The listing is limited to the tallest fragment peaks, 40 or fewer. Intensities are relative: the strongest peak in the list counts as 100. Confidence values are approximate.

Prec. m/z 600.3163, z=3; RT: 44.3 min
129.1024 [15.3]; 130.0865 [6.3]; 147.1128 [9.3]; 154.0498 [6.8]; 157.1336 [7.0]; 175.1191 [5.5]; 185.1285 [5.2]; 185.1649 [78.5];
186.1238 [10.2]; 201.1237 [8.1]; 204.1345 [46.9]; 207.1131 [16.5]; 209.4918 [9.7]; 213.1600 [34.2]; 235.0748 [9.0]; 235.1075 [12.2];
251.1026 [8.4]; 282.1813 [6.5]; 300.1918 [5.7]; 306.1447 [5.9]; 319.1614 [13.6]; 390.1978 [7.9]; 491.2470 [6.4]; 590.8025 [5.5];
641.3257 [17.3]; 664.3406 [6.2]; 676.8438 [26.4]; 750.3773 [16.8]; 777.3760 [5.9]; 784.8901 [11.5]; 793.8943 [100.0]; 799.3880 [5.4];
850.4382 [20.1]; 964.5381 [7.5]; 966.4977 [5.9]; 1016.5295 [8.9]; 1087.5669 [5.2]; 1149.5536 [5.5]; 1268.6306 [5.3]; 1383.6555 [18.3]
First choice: VLSFATVDRFTATADGK - 0.99
Formula: C80H127N21O26; Calculated monoisotopic mass: 1797.9261 Da; Mass error: +0.5 ppm; Observed mass: 1797.927 Da
Matched peaks:
| m/z | ion |
|---|---|
| 129.1024 | y1-H2O |
| 130.0865 | y1-NH3 |
| 147.1128 | y1 |
| 185.1649 | a2 |
| 186.1238 | y2-H2O |
| 201.1237 | int LS |
| 204.1345 | y2 |
| 207.1131 | int SF-CO |
| 213.1600 | b2 |
| 235.1075 | int SF |
| 282.1813 | b3-H2O |
| 300.1918 | b3 |
| 306.1447 | int SFA |
| 319.1614 | y3 |
| 390.1978 | y4 |
| 491.2470 | y5 |
| 590.8025 | y11++ |
| 641.3257 | y12++ |
| 676.8438 | y13++ |
| 750.3773 | y14++ |
| 784.8901 | y15-H2O++ |
| 793.8943 | y15++ |
| 850.4382 | y16++ |
| 966.4977 | y9 |

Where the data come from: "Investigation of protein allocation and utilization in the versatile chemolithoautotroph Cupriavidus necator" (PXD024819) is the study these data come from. Sample from Cupriavidus necator H16. Experimental condition: strain: H16 (DSM 428); genome: GCA_000009285.2; material: whole cells; setting: chemostat steady state; medium: minimal medium, ammonium limitation (fructose carbon source); dilution rate: 0.20 per hour. The protease here was trypsin. The spectra come from Q Exactive HF, and fragmentation was by HCD.